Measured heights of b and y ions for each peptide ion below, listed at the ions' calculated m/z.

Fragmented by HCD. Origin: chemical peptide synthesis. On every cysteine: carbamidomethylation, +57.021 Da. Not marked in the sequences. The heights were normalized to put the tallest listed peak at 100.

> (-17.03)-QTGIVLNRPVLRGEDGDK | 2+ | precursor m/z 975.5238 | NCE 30
pic 319.161 intensité 3 [y3+]
pic 383.193 intensité 6 [b4+]
pic 482.261 intensité 5 [b5+]
pic 620.252 intensité 3 [y6+]
pic 665.901 intensité 4 [b12++]
pic 758.933 intensité 5 [b14++]
pic 816.447 intensité 79 [b15++]
pic 844.958 intensité 2 [b16++]
pic 865.489 intensité 4 [b8+]
pic 869.484 intensité 1 [y16++]
pic 902.471 intensité 100 [b17++]
pic 1061.610 intensité 1 [b10+]
pic 1085.559 intensité 5 [y10+]
pic 1174.694 intensité 1 [b11+]

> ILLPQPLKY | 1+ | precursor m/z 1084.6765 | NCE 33
pic 227.175 intensité 23 [b2+]
pic 310.176 intensité 30 [y2+]
pic 340.259 intensité 8 [b3+]
pic 423.260 intensité 5 [y3+]
pic 437.312 intensité 5 [b4+]
pic 520.313 intensité 100 [y4+]
pic 565.371 intensité 6 [b5+]
pic 648.372 intensité 2 [y5+]
pic 662.424 intensité 5 [b6+]
pic 745.424 intensité 85 [y6+]
pic 775.508 intensité 4 [b7+]
pic 858.508 intensité 16 [y7+]
pic 903.603 intensité 3 [b8+]
pic 971.592 intensité 3 [y8+]

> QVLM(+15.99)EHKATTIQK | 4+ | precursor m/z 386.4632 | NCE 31
pic 138.089 intensité 17 [y2++]
pic 147.113 intensité 100 [y1+]
pic 228.134 intensité 7 [b2+]
pic 245.155 intensité 3 [y4++]
pic 275.171 intensité 83 [y2+]
pic 352.533 intensité 7 [y9+++]
pic 388.255 intensité 77 [y3+]
pic 401.545 intensité 7 [y10+++]
pic 439.239 intensité 47 [y11+++]
pic 441.729 intensité 17 [b7++]
pic 463.775 intensité 47 [y8++]
pic 466.247 intensité 13 [b12+++]
pic 472.262 intensité 3 [y12+++]
pic 488.254 intensité 7 [b4+]
pic 489.303 intensité 50 [y4+]
pic 528.296 intensité 37 [y9++]
pic 590.351 intensité 30 [y5+]
pic 601.814 intensité 60 [y10++]
pic 658.356 intensité 20 [y11++]
pic 661.388 intensité 37 [y6+]
pic 754.355 intensité 7 [b6+]
pic 789.483 intensité 23 [y7+]

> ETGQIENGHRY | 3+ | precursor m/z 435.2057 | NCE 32
pic 182.081 intensité 4 [y1+]
pic 231.098 intensité 5 [b2+]
pic 238.124 intensité 7 [y3++]
pic 266.635 intensité 11 [y4++]
pic 323.656 intensité 21 [y5++]
pic 338.182 intensité 31 [y2+]
pic 388.178 intensité 21 [y6++]
pic 416.178 intensité 2 [b4+]
pic 444.720 intensité 29 [y7++]
pic 475.241 intensité 25 [y3+]
pic 508.749 intensité 2 [y8++]
pic 532.263 intensité 61 [y4+]
pic 537.260 intensité 12 [y9++]
pic 587.784 intensité 2 [y10++]
pic 646.306 intensité 100 [y5+]
pic 775.348 intensité 90 [y6+]
pic 888.432 intensité 34 [y7+]

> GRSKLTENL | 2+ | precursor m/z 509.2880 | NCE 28
pic 132.102 intensité 13 [y1+]
pic 214.130 intensité 6 [b2+]
pic 246.145 intensité 51 [y2+]
pic 301.162 intensité 1 [b3+]
pic 322.198 intensité 7 [b6++]
pic 375.187 intensité 6 [y3+]
pic 386.719 intensité 48 [b7++]
pic 429.257 intensité 19 [b4+]
pic 443.741 intensité 79 [b8++]
pic 476.235 intensité 10 [y4+]
pic 480.777 intensité 1 [y8++]
pic 542.341 intensité 43 [b5+]
pic 589.319 intensité 3 [y5+]
pic 643.389 intensité 30 [b6+]
pic 772.431 intensité 100 [b7+]
pic 804.446 intensité 6 [y7+]
pic 886.474 intensité 10 [b8+]

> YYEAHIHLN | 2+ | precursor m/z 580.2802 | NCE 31
pic 133.061 intensité 48 [y1+]
pic 246.145 intensité 30 [y2+]
pic 317.177 intensité 6 [y5++]
pic 327.134 intensité 66 [b2+]
pic 352.696 intensité 6 [y6++]
pic 383.204 intensité 80 [y3+]
pic 417.217 intensité 12 [y7++]
pic 456.177 intensité 25 [b3+]
pic 457.711 intensité 45 [b7++]
pic 496.288 intensité 24 [y4+]
pic 498.749 intensité 39 [y8++]
pic 514.253 intensité 7 [b8++]
pic 633.347 intensité 49 [y5+]
pic 664.273 intensité 28 [b5+]
pic 704.384 intensité 52 [y6+]
pic 777.357 intensité 37 [b6+]
pic 833.426 intensité 100 [y7+]
pic 914.416 intensité 54 [b7+]
pic 996.490 intensité 48 [y8+]

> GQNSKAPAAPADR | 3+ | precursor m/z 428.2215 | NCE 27
pic 175.119 intensité 11 [y1+]
pic 186.087 intensité 16 [b2+]
pic 229.622 intensité 74 [y4++]
pic 265.140 intensité 5 [y5++]
pic 290.146 intensité 4 [y2+]
pic 300.130 intensité 2 [b3+]
pic 342.177 intensité 5 [b7++]
pic 349.185 intensité 10 [y7++]
pic 361.183 intensité 18 [y3+]
pic 377.696 intensité 3 [b8++]
pic 384.704 intensité 1 [y8++]
pic 387.162 intensité 2 [b4+]
pic 413.214 intensité 3 [b9++]
pic 448.751 intensité 3 [y9++]
pic 458.236 intensité 100 [y4+]
pic 492.267 intensité 3 [y10++]
pic 515.257 intensité 3 [b5+]
pic 529.273 intensité 19 [y5+]
pic 549.289 intensité 19 [y11++]
pic 586.294 intensité 12 [b6+]
pic 600.310 intensité 11 [y6+]
pic 697.363 intensité 30 [y7+]
pic 754.384 intensité 18 [b8+]
pic 768.400 intensité 11 [y8+]
pic 825.421 intensité 11 [b9+]

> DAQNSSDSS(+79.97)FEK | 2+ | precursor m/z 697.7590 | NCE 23
pic 147.113 intensité 16 [y1+]
pic 187.071 intensité 29 [b2+]
pic 276.155 intensité 10 [y2+]
pic 315.130 intensité 42 [b3+]
pic 423.224 intensité 7 [y3+]
pic 429.173 intensité 32 [b4+]
pic 516.205 intensité 41 [b5+]
pic 540.698 intensité 2 [y9++]
pic 590.222 intensité 10 [y4+]
pic 603.237 intensité 7 [b6+]
pic 604.727 intensité 96 [y10++]
pic 677.254 intensité 14 [y5+]
pic 718.264 intensité 10 [b7+]
pic 792.281 intensité 25 [y6+]
pic 805.296 intensité 4 [b8+]
pic 879.313 intensité 65 [y7+]
pic 966.345 intensité 69 [y8+]
pic 1080.388 intensité 100 [y9+]
pic 1208.447 intensité 3 [y10+]
pic 1248.405 intensité 6 [b11+]

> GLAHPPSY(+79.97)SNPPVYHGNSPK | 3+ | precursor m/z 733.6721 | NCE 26
pic 147.113 intensité 3 [y1+]
pic 244.166 intensité 4 [y2+]
pic 379.209 intensité 27 [b4+]
pic 401.696 intensité 3 [y7++]
pic 499.756 intensité 3 [y9++]
pic 502.262 intensité 4 [y5+]
pic 548.283 intensité 100 [y10++]
pic 552.729 intensité 5 [b10++]
pic 601.255 intensité 5 [b11++]
pic 639.321 intensité 4 [y6+]
pic 649.782 intensité 3 [b12++]
pic 802.384 intensité 13 [y7+]
pic 862.377 intensité 9 [y15++]
pic 910.904 intensité 84 [y16++]
pic 998.505 intensité 28 [y9+]
pic 1095.558 intensité 14 [y10+]
pic 1104.451 intensité 58 [b10+]

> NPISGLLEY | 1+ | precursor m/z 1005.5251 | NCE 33
pic 212.103 intensité 29 [b2+]
pic 311.124 intensité 6 [y2+]
pic 325.187 intensité 100 [b3+]
pic 412.219 intensité 28 [b4+]
pic 424.208 intensité 11 [y3+]
pic 469.241 intensité 43 [b5+]
pic 537.292 intensité 17 [y4+]
pic 582.325 intensité 82 [b6+]
pic 681.345 intensité 3 [y6+]
pic 695.409 intensité 27 [b7+]
pic 824.451 intensité 13 [b8+]
pic 891.482 intensité 9 [y8+]

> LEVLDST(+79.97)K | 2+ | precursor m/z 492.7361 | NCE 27
pic 147.113 intensité 5 [y1+]
pic 243.134 intensité 100 [b2+]
pic 342.202 intensité 18 [b3+]
pic 371.673 intensité 2 [y6++]
pic 415.159 intensité 6 [y3+]
pic 530.186 intensité 23 [y4+]
pic 643.270 intensité 46 [y5+]
pic 742.338 intensité 100 [y6+]
pic 871.381 intensité 19 [y7+]